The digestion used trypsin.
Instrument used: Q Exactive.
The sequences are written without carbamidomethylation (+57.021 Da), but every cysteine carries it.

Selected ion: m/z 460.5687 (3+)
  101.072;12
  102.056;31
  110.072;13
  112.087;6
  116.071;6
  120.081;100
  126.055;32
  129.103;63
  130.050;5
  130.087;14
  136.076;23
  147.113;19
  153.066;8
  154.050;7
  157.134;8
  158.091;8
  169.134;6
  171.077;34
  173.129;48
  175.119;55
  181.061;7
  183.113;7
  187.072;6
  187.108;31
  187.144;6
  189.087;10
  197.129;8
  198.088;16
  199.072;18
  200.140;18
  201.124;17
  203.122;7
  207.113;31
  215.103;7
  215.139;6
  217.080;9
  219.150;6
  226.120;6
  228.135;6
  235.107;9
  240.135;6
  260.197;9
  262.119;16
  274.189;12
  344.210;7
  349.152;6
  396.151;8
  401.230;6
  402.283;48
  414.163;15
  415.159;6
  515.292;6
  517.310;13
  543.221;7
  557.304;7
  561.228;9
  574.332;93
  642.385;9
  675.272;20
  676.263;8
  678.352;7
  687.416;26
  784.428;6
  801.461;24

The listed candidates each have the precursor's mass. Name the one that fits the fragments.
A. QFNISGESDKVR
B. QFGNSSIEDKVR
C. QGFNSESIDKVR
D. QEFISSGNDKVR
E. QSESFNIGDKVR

Answer E: QSESFNIGDKVR. b and y ions with a match: 4 for A, 4 for B, 4 for C, 4 for D and 9 for E.

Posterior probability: 0.99
Assigned peaks: 101.072 a1, 102.056 imm E, 112.087 imm R-NH3, 120.081 imm F, 158.091 y1-NH3, 175.119 y1, 189.087 internal SE-CO, 198.088 b2-H2O, 199.072 b2-NH3, 200.140 internal NI-CO, 207.113 internal SF-CO, 217.080 internal SE, 228.135 internal NI, 235.107 internal SF, 262.119 internal FN, 274.189 y2, 344.210 y6++, 349.152 internal SFN, 401.230 y7++, 402.283 y3, 414.163 b4-H2O, 517.310 y4, 557.304 y5-NH3, 561.228 b5-H2O, 574.332 y5, 675.272 b6-H2O, 676.263 b6-NH3, 687.416 y6, 784.428 y7-NH3, 801.461 y7